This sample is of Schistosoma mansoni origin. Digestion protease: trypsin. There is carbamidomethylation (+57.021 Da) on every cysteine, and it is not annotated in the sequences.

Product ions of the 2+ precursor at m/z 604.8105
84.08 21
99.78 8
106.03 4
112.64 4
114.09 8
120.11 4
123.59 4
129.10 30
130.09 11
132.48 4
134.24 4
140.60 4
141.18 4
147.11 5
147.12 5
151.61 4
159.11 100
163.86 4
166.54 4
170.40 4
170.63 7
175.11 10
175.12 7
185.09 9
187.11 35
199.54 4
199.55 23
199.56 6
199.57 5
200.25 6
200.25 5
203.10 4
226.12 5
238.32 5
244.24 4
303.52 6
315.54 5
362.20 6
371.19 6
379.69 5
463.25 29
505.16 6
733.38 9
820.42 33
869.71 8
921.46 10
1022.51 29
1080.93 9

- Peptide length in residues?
  12 residues.

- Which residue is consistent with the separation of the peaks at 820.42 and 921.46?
  The residue matching the gap of 101.04 is threonine (T), residue mass 101.05.

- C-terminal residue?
  K (lysine).

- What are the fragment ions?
  147.11: y1
362.20: y3
463.25: y4
733.38: y7
820.42: y8
921.46: y9
1022.51: y10
187.11: b2
129.10: y1-H2O
130.09: y1-NH3
371.19: b4-H2O
159.11: a2
175.11: int TT-CO
185.09: int TT-H2O
203.10: int TT
84.08: Imm-K-NH3

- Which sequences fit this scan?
  SVTTSGNVTTNK, probability 99%

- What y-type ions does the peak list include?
  y1, y3, y4, y7, y8, y9 and y10.

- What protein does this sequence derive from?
  Troponin I (TnI), putative (A0A3Q0KDP5), residues 415 to 426 (not unique: other genes encoding it, 1).